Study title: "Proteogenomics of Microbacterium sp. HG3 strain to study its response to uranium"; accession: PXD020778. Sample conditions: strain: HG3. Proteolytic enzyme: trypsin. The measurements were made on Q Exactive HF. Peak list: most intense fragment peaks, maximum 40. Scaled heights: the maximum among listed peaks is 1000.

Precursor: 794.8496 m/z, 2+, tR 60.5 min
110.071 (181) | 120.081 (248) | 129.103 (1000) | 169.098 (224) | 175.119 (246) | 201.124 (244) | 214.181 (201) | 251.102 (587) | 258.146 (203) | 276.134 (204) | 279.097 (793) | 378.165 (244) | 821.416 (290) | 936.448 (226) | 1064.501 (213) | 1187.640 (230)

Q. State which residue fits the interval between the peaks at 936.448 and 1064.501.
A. The residue mass of glutamine (Q) is 128.059, which matches the gap of 128.053.

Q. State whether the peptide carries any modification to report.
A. Yes, modified as follows: oxidation on M4.

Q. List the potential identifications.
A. DYVM(+15.99)QDGDVVEFR (99%)

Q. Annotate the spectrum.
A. [(279.097, "b_2"), (251.102, "a_2"), (821.416, "y_7"), (120.081, "imm(F)"), (175.119, "y_1"), (378.165, "b_3"), (936.448, "y_8"), (1064.501, "y_9")]